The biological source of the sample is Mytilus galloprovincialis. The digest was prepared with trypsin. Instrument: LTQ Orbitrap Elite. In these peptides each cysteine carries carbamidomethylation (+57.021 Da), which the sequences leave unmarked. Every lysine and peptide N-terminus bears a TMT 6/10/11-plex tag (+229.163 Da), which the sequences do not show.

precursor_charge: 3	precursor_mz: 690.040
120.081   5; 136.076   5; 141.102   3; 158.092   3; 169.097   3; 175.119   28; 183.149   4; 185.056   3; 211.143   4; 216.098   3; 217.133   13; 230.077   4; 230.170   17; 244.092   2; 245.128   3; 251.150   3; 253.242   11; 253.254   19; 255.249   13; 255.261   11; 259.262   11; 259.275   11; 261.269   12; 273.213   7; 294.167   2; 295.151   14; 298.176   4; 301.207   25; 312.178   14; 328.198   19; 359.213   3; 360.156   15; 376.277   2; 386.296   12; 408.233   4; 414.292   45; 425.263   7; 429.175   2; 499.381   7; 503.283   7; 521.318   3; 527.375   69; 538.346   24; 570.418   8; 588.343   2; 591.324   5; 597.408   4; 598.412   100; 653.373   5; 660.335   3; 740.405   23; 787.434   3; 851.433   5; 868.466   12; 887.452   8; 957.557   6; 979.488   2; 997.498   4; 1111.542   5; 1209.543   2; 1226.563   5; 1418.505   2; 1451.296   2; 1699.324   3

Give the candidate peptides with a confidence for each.
AILAPFDNEQSDLIHR (very strong, 99%)

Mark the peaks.
b(4) at 598.412; b(3) at 527.375; b(2) at 414.292; y(1) at 175.119; b(1) at 301.207; y(4) at 538.346; y(6) at 740.405; intact tag at 230.170; PFD internal at 360.156; y(2) at 312.178; y(2)-17 at 295.151; PF-28 internal at 217.133; y(7) at 868.466; a(2) at 386.296; a(4) at 570.418; a(1) at 273.213; a(3) at 499.381; y(3) at 425.263; b(7) at 957.557; y(7)-17 at 851.433; y(5) at 653.373; Imm-F at 120.081; y(9) at 1111.542; DN internal at 230.077; y(8) at 997.498; y(3)-17 at 408.233; PF internal at 245.128; y(1)-17 at 158.092; y(4)-17 at 521.318; QS internal at 216.098; AP internal at 169.097; IH internal at 251.150; AP-28 internal at 141.102; y(10)-17 at 1209.543; NE internal at 244.092; y(8)-18 at 979.488; y(2)-18 at 294.167

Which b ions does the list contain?
b1, b2, b3, b4 and b7.

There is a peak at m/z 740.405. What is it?
m/z 740.405 is y(6): the last 6 residues (SDLIHR), charge 1+.